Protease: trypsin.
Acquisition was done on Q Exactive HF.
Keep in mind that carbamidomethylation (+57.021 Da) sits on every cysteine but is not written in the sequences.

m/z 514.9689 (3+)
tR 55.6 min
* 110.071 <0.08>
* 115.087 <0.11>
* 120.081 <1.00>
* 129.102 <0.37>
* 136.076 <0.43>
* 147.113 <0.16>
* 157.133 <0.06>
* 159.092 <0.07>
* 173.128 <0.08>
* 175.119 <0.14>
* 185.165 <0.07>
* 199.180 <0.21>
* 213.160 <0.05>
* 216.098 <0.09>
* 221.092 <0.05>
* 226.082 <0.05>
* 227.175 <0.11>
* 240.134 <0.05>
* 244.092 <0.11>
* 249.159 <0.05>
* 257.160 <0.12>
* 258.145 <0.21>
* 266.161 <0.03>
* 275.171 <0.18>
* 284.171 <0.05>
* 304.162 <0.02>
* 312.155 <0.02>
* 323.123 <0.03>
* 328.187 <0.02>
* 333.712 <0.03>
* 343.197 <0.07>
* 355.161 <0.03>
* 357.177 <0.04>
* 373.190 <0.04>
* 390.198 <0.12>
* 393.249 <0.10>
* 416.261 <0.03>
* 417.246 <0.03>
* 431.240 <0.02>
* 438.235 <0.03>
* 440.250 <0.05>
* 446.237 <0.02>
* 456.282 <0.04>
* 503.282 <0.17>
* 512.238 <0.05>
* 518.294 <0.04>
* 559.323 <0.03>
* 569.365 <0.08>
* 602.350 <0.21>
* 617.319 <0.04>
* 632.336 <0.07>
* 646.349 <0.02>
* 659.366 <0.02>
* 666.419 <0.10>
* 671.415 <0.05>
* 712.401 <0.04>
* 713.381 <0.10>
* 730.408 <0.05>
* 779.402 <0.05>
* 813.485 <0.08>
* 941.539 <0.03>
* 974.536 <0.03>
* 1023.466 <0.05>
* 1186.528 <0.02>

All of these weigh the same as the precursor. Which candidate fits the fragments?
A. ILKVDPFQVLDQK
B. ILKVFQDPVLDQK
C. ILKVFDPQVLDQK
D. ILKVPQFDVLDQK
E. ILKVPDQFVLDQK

A, that is, ILKVDPFQVLDQK. In terms of matched b and y ions, the counts are 13 for A, 7 for B, 9 for C, 7 for D and 9 for E.

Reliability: confident, 99%
Peak assignments:
y1+ 147.113
y2+ 275.171
y3+ 390.198
y4+ 503.282
y5+ 602.350
y6+ 730.408
y8+ 974.536
b2+ 227.175
b5+ 569.365
b6+ 666.419
b6++ 333.712
b7+ 813.485
b8+ 941.539
y1-H2O+ 129.102
y2-H2O+ 257.160
y2-NH3+ 258.145
y6-H2O+ 712.401
y6-NH3+ 713.381
a2+ 199.180
int VL-CO 185.165
int VL 213.160
int DQ-CO 216.098
int DQ 244.092
int VDP 312.155
int VLD 328.187
int KVD 343.197
int LDQ 357.177
int KVDP 440.250
int LKVD 456.282
F immonium 120.081